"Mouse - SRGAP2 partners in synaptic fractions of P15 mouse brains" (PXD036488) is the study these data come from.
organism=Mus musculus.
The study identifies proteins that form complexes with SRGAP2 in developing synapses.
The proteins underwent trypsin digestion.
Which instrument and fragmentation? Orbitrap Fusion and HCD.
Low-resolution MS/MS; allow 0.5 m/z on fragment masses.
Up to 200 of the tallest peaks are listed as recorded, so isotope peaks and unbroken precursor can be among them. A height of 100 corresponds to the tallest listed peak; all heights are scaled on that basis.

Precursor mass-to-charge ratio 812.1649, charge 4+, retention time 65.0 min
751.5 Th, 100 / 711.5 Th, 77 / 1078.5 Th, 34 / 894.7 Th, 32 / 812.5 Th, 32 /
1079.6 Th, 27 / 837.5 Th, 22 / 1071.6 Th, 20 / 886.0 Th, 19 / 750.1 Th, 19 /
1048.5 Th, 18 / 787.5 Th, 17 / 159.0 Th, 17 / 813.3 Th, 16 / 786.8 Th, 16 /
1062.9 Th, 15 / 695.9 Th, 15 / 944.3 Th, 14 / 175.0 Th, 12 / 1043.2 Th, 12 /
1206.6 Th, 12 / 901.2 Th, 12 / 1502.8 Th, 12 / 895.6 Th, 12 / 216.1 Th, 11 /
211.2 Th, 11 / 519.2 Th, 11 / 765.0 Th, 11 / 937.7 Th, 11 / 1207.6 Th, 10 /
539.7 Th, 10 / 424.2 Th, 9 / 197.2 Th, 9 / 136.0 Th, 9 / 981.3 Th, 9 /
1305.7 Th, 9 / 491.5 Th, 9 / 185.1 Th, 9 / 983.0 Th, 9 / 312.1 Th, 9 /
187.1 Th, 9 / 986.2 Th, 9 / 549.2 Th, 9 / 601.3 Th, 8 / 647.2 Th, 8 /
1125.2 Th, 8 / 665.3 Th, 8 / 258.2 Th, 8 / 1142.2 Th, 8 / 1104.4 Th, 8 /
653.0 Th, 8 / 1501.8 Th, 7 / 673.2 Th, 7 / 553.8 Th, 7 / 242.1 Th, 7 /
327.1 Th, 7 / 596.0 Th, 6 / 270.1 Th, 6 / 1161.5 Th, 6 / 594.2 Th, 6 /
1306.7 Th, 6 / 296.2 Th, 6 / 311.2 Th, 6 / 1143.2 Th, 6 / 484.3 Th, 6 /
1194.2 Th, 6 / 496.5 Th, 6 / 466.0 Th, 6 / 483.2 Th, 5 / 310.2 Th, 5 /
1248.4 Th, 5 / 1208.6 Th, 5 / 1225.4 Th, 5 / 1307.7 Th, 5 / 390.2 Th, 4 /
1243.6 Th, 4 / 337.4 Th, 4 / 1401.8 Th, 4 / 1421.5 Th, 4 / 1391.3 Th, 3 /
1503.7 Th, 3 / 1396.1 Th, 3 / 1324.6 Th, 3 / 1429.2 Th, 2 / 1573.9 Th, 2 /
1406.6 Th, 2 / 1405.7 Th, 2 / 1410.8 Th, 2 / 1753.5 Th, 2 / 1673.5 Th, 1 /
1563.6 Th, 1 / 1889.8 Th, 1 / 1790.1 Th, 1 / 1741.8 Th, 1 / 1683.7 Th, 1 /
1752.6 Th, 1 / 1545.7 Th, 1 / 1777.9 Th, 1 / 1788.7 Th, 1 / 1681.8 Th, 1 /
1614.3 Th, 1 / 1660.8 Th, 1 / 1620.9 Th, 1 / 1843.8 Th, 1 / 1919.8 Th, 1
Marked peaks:
m/z 981.3: y8
m/z 491.5: y8^2+
m/z 1078.5: y9
m/z 539.7: y9^2+
m/z 1206.6: y10
m/z 1305.7: y11
m/z 1501.8: y13
m/z 751.5: y13^2+
m/z 894.7: y16^2+
m/z 1043.2: y19^2+
m/z 695.9: y19^3+
m/z 1071.6: y20^2+
m/z 390.2: b4
m/z 519.2: b5
m/z 647.2: b6
m/z 424.2: b8^2+
m/z 1104.4: b10
m/z 1161.5: b11
m/z 786.8: b15^2+
m/z 175.0: y1 or b2
m/z 837.5: y15^2+ or b16^2+
m/z 1079.6: y9 13C
m/z 1207.6: y10 13C
m/z 1306.7: y11 13C
Putative peptide: SSSQEQSLEQGPSLNTAPVVQPHSIQELVR, probability 0.99
Bonds covered: 13 of 29
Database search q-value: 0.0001
Protein: Brefeldin A-inhibited guanine nucleotide-exchange protein 3 (Arfgef3, Q3UGY8)
Residues: 1056-1085